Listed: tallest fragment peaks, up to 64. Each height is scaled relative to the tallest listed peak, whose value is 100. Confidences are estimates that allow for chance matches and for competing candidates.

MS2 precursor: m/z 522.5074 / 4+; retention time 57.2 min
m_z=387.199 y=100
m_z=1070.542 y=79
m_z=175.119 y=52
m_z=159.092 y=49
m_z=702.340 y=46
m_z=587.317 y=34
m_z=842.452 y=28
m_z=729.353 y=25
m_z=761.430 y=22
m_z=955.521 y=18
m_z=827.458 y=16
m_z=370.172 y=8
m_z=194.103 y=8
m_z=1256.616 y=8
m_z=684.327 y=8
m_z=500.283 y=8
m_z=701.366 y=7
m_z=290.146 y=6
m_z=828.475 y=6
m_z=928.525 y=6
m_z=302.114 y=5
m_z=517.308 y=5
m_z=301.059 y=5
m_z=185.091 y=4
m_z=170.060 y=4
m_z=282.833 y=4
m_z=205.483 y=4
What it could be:
* [Carbamidomethyl]-GELRDTILDWEDSLPDR, low
* GELRD[Carbamidomethyl]TILDWEDSLPDR, very low
* GE[Carbamidomethyl]LRDTILDWEDSLPDR, very low
Precursor neutral mass: 2086.000 Da
Ion assignments (best match):
| m/z | ion |
|---|---|
| 159.092 | Imm-W |
| 175.119 | y1 |
| 194.103 | y3^2+ |
| 290.146 | y2 |
| 302.114 | internal DW |
| 370.172 | y3-17 |
| 387.199 | y3 |
| 500.283 | y4 |
| 587.317 | y5 |
| 684.327 | y6-18 |
| 702.340 | y6 |
| 729.353 | b6 |
| 955.521 | b8 |
| 1070.542 | b9 |
| 1256.616 | b10 |

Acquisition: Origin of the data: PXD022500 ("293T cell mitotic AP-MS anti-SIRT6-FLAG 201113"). The sample was taken from Homo sapiens. Sample details: strain: HEK293T; material: cells; treatment: paclitaxel (mitotic arrest); time: mitosis; medium: DMEM with 10% fetal bovine serum; extract: anti-FLAG immunoprecipitation, in-gel digest. For digestion, trypsin was used. MS/MS on Q Exactive HF, fragmentation by HCD.